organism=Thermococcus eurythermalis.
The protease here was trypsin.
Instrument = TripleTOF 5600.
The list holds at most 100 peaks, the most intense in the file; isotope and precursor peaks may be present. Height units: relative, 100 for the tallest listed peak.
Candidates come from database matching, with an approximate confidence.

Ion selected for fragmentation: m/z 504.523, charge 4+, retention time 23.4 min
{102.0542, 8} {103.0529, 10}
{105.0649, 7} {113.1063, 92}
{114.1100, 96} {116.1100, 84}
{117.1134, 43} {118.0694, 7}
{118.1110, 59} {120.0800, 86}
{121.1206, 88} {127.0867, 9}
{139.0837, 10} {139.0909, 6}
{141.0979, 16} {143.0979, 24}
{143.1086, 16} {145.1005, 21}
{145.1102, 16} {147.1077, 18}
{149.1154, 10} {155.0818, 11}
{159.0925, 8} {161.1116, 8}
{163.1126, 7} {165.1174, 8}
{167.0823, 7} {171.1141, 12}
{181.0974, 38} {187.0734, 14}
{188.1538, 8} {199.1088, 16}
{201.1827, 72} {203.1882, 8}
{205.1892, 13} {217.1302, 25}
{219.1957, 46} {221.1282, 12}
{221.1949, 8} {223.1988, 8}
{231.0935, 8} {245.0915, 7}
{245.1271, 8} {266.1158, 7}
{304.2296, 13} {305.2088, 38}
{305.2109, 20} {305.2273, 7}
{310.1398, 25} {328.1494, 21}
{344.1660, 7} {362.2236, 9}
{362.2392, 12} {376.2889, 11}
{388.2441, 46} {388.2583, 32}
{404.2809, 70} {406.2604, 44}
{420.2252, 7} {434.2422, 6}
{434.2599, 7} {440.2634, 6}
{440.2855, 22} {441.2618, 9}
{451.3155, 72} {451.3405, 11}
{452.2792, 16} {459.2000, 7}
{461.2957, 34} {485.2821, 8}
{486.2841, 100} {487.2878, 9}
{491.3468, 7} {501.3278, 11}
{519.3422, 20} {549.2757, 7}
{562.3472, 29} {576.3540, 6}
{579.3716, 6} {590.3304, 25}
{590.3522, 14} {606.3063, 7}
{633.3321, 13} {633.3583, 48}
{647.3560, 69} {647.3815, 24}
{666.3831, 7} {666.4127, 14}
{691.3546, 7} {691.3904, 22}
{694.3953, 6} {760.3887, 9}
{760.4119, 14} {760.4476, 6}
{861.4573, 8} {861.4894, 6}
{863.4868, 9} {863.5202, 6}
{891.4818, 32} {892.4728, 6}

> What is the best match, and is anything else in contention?
[iTRAQ8plex]-VGEGPFPTEMSQK[iTRAQ8plex]
Est. probability: 99%
Competing matches: none

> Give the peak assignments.
114.1100 is reporter; 113.1063 is reporter; 121.1206 is reporter; 116.1100 is reporter; 451.3155 is y1+; 404.2809 is b1+; 647.3560 is b4+; 118.1110 is reporter; 117.1134 is reporter; 461.2957 is b2+; 891.4818 is b6+; 562.3472 is a3+; 310.1398 is int(PTE-H2O); 328.1494 is int(PTE); 305.2109 is whole tag; 590.3522 is b3+; 666.4127 is y3+; 376.2889 is a1+; 863.4868 is a6+; 102.0542 is imm(E); 579.3716 is y2+; 892.4728 is b6+ M+1